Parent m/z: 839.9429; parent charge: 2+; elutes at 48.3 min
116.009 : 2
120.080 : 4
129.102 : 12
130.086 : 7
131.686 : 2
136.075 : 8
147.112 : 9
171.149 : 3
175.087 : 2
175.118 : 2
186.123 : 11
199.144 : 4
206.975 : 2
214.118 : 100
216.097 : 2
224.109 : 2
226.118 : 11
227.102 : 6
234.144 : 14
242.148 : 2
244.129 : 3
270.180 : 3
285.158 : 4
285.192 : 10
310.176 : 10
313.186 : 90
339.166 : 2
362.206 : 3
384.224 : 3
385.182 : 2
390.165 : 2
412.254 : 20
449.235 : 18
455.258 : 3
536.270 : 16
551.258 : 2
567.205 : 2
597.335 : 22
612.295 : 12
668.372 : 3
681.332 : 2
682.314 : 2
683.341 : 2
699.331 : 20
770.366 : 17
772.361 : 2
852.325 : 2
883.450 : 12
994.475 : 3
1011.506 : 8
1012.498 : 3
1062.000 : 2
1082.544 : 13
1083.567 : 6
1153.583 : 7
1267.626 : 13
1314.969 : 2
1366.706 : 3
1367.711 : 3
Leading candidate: [+43.0058]-AVVVNAAQLASYSQSK
How sure: firm, 99%
Close rivals: none close
Modified residues: carbamylation on the N-terminus
Precursor error: +1.6 ppm
Protein match: Mitochondrial 2-oxoglutarate/malate carrier protein (SLC25A11, Q02978)
Position in protein: 191-206
Order not fixed by the main ion series: A1-V2
Fragment ions:
116.009 : 2 <?>
120.080 : 4 <?>
129.102 : 12 <y1-H2O>
130.086 : 7 <y1-NH3>
131.686 : 2 <?>
136.075 : 8 <imm Y>
147.112 : 9 <y1>
171.149 : 3 <internal VV-CO>
175.087 : 2 <?>
175.118 : 2 <?>
186.123 : 11 <a2>
199.144 : 4 <internal VV>
206.975 : 2 <?>
214.118 : 100 <b2>
216.097 : 2 <internal SQ>
224.109 : 2 <?>
226.118 : 11 <?>
227.102 : 6 <?>
234.144 : 14 <y2>
242.148 : 2 <internal QL>
244.129 : 3 <?>
270.180 : 3 <?>
285.158 : 4 <internal VNA>
285.192 : 10 <a3>
310.176 : 10 <?>
313.186 : 90 <b3>
339.166 : 2 <?>
362.206 : 3 <y3>
384.224 : 3 <internal VVNA>
385.182 : 2 <internal NAAQ>
390.165 : 2 <?>
412.254 : 20 <b4>
449.235 : 18 <y4>
455.258 : 3 <?>
536.270 : 16 <?>
551.258 : 2 <?>
567.205 : 2 <?>
597.335 : 22 <b6>
612.295 : 12 <y5>
668.372 : 3 <b7>
681.332 : 2 <?>
682.314 : 2 <?>
683.341 : 2 <?>
699.331 : 20 <y6>
770.366 : 17 <y7>
772.361 : 2 <?>
852.325 : 2 <?>
883.450 : 12 <y8>
994.475 : 3 <y9-NH3>
1011.506 : 8 <y9>
1012.498 : 3 <?>
1062.000 : 2 <?>
1082.544 : 13 <y10>
1083.567 : 6 <?>
1153.583 : 7 <y11>
1267.626 : 13 <y12>
1314.969 : 2 <?>
1366.706 : 3 <y13>
1367.711 : 3 <y13 M+1>

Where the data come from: Sampled organism(s): Homo sapiens. Sample details: material: lung tissue; clinical group: adjacent non-tumor lung; method: label-free LC-MS/MS, Q Exactive, basic reversed-phase fractionation; fraction: bRPLC fraction 03. The protease here was trypsin. Fragmentation technique: HCD.